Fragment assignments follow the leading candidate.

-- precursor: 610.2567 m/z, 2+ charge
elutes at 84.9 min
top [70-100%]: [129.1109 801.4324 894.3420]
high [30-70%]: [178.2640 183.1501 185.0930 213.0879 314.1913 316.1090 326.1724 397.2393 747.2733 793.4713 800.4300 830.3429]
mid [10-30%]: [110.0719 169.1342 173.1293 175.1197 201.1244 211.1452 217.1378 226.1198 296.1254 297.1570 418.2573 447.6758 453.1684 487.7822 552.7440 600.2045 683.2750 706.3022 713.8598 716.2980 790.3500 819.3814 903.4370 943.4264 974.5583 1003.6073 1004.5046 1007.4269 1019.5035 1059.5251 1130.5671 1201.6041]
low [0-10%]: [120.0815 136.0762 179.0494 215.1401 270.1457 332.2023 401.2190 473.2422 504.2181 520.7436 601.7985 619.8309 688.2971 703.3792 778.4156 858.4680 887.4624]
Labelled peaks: 110.0719 -> imm(H), 120.0815 -> imm(F), 179.0494 -> y1, 185.0930 -> a2, 213.0879 -> b2, 316.1090 -> y2, 326.1724 -> b3, 447.6758 -> y6++, 453.1684 -> y3, 473.2422 -> b4, 504.2181 -> y7++, 520.7436 -> y8-CH4SO++, 552.7440 -> y8++, 600.2045 -> y4, 683.2750 -> y5-CH4SO, 747.2733 -> y5, 830.3429 -> y6-CH4SO, 894.3420 -> y6, 943.4264 -> y7-CH4SO, 1007.4269 -> y7
Assignment: DPIFFM(ox)HHC(cam)
Conf.: secure, 99%
Modifications: oxidation on M6 and carbamidomethylation on C9; Formula: C55H74N14O14S2; Calculated monoisotopic mass: 1218.4950 Da; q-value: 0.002; Protein: Monophenol monooxygenase protein (RHE_PD00076, Q8KIL0); Taxon: Rhizobium etli; Residues whose order the peaks leave open: none

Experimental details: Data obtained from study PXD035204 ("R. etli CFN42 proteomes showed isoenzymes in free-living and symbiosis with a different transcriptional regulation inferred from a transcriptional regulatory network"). The origin of the sample is Rhizobium etli CFN 42. The sample: strain: CFN42; material: bacteroids from root nodules; setting: symbiosis with Phaseolus vulgaris; time: 18 days post-inoculation. Protein cleavage by trypsin. Mass spectrometer LTQ, fragmentation HCD.